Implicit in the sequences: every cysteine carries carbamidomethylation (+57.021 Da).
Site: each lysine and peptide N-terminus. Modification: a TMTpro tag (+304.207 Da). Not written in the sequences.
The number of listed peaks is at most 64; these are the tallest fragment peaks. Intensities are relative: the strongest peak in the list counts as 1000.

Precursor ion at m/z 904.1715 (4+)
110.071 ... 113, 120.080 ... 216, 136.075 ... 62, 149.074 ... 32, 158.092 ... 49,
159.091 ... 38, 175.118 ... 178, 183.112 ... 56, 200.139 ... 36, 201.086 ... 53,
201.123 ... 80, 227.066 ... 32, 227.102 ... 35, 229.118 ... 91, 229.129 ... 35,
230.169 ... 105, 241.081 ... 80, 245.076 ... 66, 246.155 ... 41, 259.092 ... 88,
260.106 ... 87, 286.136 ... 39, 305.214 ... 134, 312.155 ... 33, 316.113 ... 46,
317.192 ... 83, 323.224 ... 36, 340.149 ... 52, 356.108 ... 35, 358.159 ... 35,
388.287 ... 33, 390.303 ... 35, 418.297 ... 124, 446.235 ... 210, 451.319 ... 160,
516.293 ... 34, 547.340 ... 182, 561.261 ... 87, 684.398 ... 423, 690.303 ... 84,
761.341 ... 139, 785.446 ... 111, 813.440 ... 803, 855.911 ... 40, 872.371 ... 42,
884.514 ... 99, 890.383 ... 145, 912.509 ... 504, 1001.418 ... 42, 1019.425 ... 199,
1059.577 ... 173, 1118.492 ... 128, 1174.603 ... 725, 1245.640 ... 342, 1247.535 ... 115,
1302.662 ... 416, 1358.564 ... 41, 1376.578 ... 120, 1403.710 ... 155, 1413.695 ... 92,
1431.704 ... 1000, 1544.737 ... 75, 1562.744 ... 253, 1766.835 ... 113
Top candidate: LEHEVFDAGEMFGIMQVEEVEEAEDEAAR, 0.99
Modified residues: only the fixed ones
Backbone bonds with an ion: 24 of 28
Taxon: Mus musculus
Neutral mass: 3612.657 Da
Order not fixed by the main ion series: F12-G13, I14-V17
Explained peaks: imm H 110.071; imm F 120.080; y1-17 158.092; y1 175.118; internal EA 201.086; internal EV-28 201.123; internal ED-18 227.066; internal EV 229.118; y2-17 229.129; internal EE-18 241.081; internal ED 245.076; y2 246.155; internal EE 259.092; internal MQ 260.106; cleaved tag 305.214; internal AED 316.113; y3 317.192; internal VEE-18 340.149; internal VEE 358.159; a1 390.303; b1 418.297; y4 446.235; b2 547.340; y5 561.261; b3 684.398; y6 690.303; y7 761.341; a4 785.446; b4 813.440; y8-18 872.371; a5 884.514; y8 890.383; b5 912.509; y9-18 1001.418; y9 1019.425; b6 1059.577; y10 1118.492; b7 1174.603; b8 1245.640; y11 1247.535; b9 1302.662; y12-18 1358.564; y12 1376.578; a10 1403.710; b10-18 1413.695; b10 1431.704; b11-18 1544.737; b11 1562.744; b13 1766.835

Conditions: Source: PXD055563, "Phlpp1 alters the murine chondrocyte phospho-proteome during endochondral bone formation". Sample source (organism): Mus musculus. Cleaved with trypsin. Instrument of acquisition: Orbitrap Fusion Lumos.